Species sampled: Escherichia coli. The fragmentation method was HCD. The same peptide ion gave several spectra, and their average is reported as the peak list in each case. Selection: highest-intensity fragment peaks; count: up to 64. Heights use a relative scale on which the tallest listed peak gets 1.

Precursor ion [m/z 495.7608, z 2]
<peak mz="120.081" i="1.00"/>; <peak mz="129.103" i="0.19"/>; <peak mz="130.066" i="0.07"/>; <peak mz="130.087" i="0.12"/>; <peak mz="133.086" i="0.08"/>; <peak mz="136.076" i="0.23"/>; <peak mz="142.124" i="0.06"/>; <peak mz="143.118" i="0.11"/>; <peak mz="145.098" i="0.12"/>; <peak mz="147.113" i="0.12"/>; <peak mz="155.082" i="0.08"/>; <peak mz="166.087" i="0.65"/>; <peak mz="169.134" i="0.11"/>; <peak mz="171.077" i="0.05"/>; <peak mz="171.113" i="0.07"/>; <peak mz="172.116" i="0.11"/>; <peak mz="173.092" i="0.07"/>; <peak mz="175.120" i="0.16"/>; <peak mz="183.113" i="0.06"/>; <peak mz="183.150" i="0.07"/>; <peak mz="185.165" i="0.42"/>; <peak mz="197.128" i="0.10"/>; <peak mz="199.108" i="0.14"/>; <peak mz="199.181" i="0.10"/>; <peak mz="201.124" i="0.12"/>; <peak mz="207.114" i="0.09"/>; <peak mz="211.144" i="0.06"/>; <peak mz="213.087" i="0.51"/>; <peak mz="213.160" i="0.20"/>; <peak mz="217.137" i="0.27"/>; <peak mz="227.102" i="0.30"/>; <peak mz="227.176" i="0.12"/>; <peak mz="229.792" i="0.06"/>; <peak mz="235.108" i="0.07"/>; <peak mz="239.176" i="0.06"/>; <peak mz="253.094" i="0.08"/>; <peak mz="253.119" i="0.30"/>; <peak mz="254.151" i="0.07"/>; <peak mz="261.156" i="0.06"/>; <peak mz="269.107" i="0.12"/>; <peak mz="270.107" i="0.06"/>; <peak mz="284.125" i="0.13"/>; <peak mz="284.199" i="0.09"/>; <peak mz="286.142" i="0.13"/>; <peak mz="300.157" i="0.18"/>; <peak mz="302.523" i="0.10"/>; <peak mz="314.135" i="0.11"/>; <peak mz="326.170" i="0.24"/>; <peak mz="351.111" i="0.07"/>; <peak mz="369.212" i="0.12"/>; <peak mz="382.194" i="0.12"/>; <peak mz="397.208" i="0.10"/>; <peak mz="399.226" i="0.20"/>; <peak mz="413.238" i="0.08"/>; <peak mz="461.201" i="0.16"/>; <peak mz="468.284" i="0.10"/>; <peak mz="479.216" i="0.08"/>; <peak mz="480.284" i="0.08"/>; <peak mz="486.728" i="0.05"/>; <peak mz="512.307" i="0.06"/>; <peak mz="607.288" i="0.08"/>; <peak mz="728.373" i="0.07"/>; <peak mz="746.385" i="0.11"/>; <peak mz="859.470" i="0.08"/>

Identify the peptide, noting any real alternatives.
  LVADLPESF (0.99)

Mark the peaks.
120.081 [immonium F], 166.087 [y1], 185.165 [a2], 213.160 [b2], 235.108 [y2-H2O], 253.119 [y2], 284.199 [b3], 286.142 [int. VAD], 300.157 [int. ADL], 314.135 [int. PES], 326.170 [int. DLP], 397.208 [int. ADLP], 399.226 [b4], 461.201 [y4-H2O], 479.216 [y4], 512.307 [b5]

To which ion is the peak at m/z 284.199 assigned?
m/z 284.199 is identified as b3, representing the first 3 residues (LVA), charge 1+.